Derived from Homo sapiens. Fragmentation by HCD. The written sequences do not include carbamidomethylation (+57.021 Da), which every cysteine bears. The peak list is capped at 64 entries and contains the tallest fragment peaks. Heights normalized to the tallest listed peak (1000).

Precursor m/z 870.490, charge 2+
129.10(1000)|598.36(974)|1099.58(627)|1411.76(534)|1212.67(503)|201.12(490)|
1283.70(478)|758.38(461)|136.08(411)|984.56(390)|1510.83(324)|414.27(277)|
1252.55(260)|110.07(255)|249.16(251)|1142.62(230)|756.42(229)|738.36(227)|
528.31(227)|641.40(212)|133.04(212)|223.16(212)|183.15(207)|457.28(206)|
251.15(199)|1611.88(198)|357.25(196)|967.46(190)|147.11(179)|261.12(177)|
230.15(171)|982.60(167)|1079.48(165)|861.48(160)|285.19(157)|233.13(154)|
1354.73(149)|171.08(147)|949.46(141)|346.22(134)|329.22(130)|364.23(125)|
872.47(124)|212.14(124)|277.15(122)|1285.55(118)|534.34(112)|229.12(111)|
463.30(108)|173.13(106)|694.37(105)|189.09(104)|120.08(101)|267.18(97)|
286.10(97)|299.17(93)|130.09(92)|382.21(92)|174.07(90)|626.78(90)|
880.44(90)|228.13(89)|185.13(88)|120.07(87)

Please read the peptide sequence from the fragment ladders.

The precursor's neutral mass is 1738.965 Da, given m/z 870.490 and charge 2+.

The y-ion series, read from the C-terminus, with a start of 19.018 (water plus a proton):
y1 147.11: +128.09 = K
y3 357.25: +210.14 = a gap (could be L/I + P, in either order)
y4 414.27: +57.02 = G
y6 598.36: +184.09 = a gap (could be P + S, in either order)
y7 758.38: +160.02 = C(+57.02)
y9 984.56: +226.18 = maybe L/I + L/I
y10 1099.58: +115.02 = D
y11 1212.67: +113.09 = L/I
y12 1283.70: +71.03 = A
y13 1354.73: +71.03 = A
y14 1411.76: +57.03 = G
y15 1510.83: +99.07 = V
y16 1611.88: +101.05 = T
Intact peptide (MH+) less the final y ion: 128.09 = K

b series from the N-terminal end, starting value H+ (1.007):
b2 230.15: +229.14 = a gap (could be K + T, in either order)
b3 329.22: +99.07 = V
b(n) 457.28: +128.06 = a gap (could be Q, or A + G, in either order)
b(n) 528.31: +71.03 = A
b(n) 641.40: +113.09 = L/I
b(n) 756.42: +115.02 = D
b(n) 982.60: +226.18 = maybe L/I + L/I
b(n) 1142.62: +160.02 = C(+57.02)

Combined: KTVGAALD[gap 226.18]C[gap 184.09]G[gap 210.14]K. These steps give only the mass of each gap. Leu and Ile weigh the same, so both are written L.

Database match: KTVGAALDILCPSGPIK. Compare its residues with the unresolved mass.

226.18 Da is IL, whose residues add up to 226.168.
184.09 Da is PS, whose residues add up to 184.085.
210.14 Da is PI, whose residues add up to 210.137.
Calculated mass 1738.965 Da; observed 1738.965 Da.

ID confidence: 99%
Matched peaks: y1-H2O = 129.10; y1-NH3 = 130.09; imm. C(cam) = 133.04; y1 = 147.11; int. TV-CO = 173.13; int. AL = 185.13; int. TV = 201.12; b2-H2O = 212.14; int. VGA = 228.13; int. LD = 229.12; b2 = 230.15; int. VGAA = 299.17; b3 = 329.22; y3 = 357.25; y4 = 414.27; b5 = 457.28; b6 = 528.31; y6 = 598.36; b7 = 641.40; b8 = 756.42; y7 = 758.38; parent-H2O^2 = 861.48; b10 = 982.60; y9 = 984.56; y10 = 1099.58; b11 = 1142.62; y11 = 1212.67; y12 = 1283.70; y13 = 1354.73; y14 = 1411.76; y15 = 1510.83; y16 = 1611.88